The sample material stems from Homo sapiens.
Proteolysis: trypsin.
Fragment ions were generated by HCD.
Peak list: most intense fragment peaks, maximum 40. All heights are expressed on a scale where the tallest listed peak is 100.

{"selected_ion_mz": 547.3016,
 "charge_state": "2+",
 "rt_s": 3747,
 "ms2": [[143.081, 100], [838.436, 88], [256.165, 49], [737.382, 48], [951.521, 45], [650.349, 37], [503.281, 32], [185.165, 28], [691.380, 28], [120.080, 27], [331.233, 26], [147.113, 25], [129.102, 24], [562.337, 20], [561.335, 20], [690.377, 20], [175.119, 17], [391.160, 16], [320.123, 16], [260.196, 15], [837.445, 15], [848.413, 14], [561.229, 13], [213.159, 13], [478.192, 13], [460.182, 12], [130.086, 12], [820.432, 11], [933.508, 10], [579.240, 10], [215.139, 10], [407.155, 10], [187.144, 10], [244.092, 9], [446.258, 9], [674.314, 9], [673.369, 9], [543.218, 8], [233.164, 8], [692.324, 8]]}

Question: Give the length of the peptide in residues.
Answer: Length: 10 residues.

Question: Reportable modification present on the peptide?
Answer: Yes, as follows: carbamylation on the N-terminus.

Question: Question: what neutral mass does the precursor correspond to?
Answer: The m/z less the proton mass (1.00728), all multiplied by 2, is 1092.589 Da.

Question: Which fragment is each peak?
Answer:
| m/z | ion |
|---|---|
| 147.11 | y1 |
| 260.20 | y2 |
| 331.23 | y3 |
| 446.26 | y4 |
| 503.28 | y5 |
| 650.35 | y6 |
| 737.38 | y7 |
| 838.44 | y8 |
| 951.52 | y9 |
| 143.08 | b1 |
| 256.17 | b2 |
| 129.10 | y1-H2O |
| 130.09 | y1-NH3 |
| 933.51 | y9-H2O |
| 187.14 | internal-LT-CO |
| 215.14 | internal-LT |
| 244.09 | internal-GDA |
| 320.12 | internal-FGD |
| 391.16 | internal-FGDA |
| 407.16 | internal-SFGD |
| 120.08 | Imm-F |

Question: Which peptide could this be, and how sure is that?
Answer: (+43.01)-VLTSFGDAIK 99%